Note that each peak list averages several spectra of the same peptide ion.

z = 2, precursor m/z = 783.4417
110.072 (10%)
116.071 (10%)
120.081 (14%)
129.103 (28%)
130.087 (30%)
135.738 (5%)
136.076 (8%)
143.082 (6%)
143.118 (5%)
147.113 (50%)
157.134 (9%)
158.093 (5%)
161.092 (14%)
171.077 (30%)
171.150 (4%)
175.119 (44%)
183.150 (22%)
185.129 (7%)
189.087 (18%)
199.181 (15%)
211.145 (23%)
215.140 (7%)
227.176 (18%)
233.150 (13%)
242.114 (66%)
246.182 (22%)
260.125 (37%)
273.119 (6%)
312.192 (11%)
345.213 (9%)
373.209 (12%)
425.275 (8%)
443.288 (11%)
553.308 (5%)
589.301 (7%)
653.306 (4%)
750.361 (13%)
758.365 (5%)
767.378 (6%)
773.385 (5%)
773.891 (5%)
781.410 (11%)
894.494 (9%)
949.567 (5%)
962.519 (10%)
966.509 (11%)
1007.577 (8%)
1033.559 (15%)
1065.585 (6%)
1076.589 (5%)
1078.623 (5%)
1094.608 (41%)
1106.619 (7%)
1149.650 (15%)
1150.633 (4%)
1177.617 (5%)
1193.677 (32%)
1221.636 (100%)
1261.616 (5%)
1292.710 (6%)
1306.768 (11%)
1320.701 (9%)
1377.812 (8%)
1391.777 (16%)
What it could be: {"STALVSLLGLEDVVK and a sodium ion in place of a proton (+21.982 Da), position not fixed by the fragments": 0.99}
From protein: Histidine/lysine/arginine/ornithine transport system permease protein HisQ (hisQ, P52094)
Organism: Escherichia coli
Interpreted peaks:
110.072 (10%) unknown
116.071 (10%) unknown
120.081 (14%) unknown
129.103 (28%) y1-H2O
130.087 (30%) y1-NH3
135.738 (5%) unknown
136.076 (8%) unknown
143.082 (6%) unknown
143.118 (5%) unknown
147.113 (50%) y1
157.134 (9%) internal-AL-CO
158.093 (5%) unknown
161.092 (14%) a2
171.077 (30%) b2-H2O
171.150 (4%) unknown
175.119 (44%) unknown
183.150 (22%) unknown
185.129 (7%) internal-AL
189.087 (18%) b2
199.181 (15%) internal-LL-CO
211.145 (23%) unknown
215.140 (7%) unknown
227.176 (18%) internal-LL
233.150 (13%) unknown
242.114 (66%) b3-H2O
246.182 (22%) y2
260.125 (37%) b3
273.119 (6%) unknown
312.192 (11%) unknown
345.213 (9%) a4
373.209 (12%) b4
425.275 (8%) unknown
443.288 (11%) unknown
553.308 (5%) unknown
589.301 (7%) unknown
653.306 (4%) unknown
750.361 (13%) unknown
758.365 (5%) unknown
767.378 (6%) unknown
773.385 (5%) unknown
773.891 (5%) unknown
781.410 (11%) y7
894.494 (9%) y8
949.567 (5%) unknown
962.519 (10%) unknown
966.509 (11%) unknown
1007.577 (8%) y9
1033.559 (15%) unknown
1065.585 (6%) unknown
1076.589 (5%) unknown
1078.623 (5%) a11
1094.608 (41%) y10
1106.619 (7%) b11
1149.650 (15%) unknown
1150.633 (4%) unknown
1177.617 (5%) unknown
1193.677 (32%) y11
1221.636 (100%) b12
1261.616 (5%) unknown
1292.710 (6%) a13
1306.768 (11%) y12
1320.701 (9%) b13
1377.812 (8%) y13
1391.777 (16%) unknown

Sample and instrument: Species: Escherichia coli. Fragmentation type: HCD.